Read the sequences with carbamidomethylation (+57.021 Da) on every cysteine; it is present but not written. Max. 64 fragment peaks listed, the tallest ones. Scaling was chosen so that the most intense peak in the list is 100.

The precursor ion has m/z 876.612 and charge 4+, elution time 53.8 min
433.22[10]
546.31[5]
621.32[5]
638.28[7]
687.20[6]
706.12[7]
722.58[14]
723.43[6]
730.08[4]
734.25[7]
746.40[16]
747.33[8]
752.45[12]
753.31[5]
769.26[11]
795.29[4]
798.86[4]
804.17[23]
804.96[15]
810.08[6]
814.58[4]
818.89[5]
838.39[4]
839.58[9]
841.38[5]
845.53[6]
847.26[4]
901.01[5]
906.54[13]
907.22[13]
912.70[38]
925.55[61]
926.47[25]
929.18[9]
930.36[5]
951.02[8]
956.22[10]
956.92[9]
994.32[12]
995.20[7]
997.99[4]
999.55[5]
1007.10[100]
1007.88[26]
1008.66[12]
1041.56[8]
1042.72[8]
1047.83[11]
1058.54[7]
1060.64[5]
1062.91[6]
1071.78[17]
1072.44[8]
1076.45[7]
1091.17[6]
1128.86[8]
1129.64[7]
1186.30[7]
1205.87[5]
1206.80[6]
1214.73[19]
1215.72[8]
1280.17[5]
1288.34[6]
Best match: TDFCNMCFGDNEYDGAYAIEATCHATDKVK, probability 99%
Modifications: only the fixed ones
Calculated monoisotopic mass: 3502.4210 Da
Matched intensity: 52%
Backbone bonds with an ion: 12 of 29
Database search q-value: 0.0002
Source protein: Methyltransferase (TCDM_08293, V5D8K9)
Position in protein: 31-60
Organism: Trypanosoma cruzi
Precursor neutral mass: 3502.419 Da
Residues whose order the peaks leave open: T1-C4, D14-G15, A16-Y17, A18-K30
Explained peaks: 722.58 is y13++, 839.58 is y15++, 925.55 is y17++, 1007.10 is y18++, 1071.78 is y19++, 1128.86 is y20++, 1186.30 is y21++, 1214.73 is y22++, 1288.34 is y23++, 912.70 is y24+++, 956.22 is y25+++, 994.32 is y26+++, 638.28 is b5, 769.26 is b6, 929.18 is b7, 1076.45 is b8, 746.40 is b12++, 804.17 is y14++ or y22-H2O+++, 930.36 is b7 13C

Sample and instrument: Sample source (organism): Trypanosoma cruzi Dm28c. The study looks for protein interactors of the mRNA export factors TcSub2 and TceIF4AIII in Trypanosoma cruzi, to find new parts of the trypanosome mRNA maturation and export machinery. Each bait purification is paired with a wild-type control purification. The sample: strain: Dm28c; genotype: wild type. Digestion protease: trypsin. Data acquired on LTQ Orbitrap XL ETD. The fragment scans are low resolution (about ±0.5 m/z).